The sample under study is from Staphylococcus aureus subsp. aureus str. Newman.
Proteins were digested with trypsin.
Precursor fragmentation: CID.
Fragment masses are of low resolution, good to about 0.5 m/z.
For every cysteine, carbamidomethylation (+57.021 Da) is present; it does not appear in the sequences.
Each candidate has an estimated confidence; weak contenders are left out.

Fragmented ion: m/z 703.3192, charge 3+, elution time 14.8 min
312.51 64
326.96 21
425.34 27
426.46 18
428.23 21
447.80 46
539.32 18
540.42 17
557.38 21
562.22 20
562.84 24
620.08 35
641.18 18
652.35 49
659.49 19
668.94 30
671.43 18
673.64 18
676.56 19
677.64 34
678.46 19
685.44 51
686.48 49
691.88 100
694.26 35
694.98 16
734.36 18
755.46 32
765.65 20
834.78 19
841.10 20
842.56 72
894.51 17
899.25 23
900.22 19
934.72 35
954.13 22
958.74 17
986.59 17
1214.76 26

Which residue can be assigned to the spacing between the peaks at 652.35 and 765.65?
Observed difference: 113.30. Matching residue: leucine or isoleucine (L/I). Residue mass: 113.08.

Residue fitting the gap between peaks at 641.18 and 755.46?
With a residue mass of 114.04, asparagine (N) matches the gap of 114.28.

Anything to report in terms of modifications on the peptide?
Modifications to report: none.

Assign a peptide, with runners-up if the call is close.
ARAESHLENDDDNTDIHR (high, 99%)

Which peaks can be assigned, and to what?
y2+ 312.51
b6++ 326.96
y3+ 425.34
b4+ 428.23
b8++ 447.80
b10++ or b15+++ 562.22
b11++ 620.08
y5+ 641.18
b6+ 652.35
b12++ 677.64
b13++ 734.36
y6+ 755.46
b7+ 765.65
y14++ 841.10
b15++ 842.56
b8+ 894.51
b16++ 899.25
b17-H2O++ 958.74
y10+ 1214.76

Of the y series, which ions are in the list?
y2, y3, y5, y6, y10 and y14.

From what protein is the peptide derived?
ATP synthase epsilon chain (atpC, A6QIU6), residues 99 to 116.

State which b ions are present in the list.
b4, b6, b7, b8, b11, b12, b13, b15 and b16.

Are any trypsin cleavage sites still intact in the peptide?
1 missed: after R2.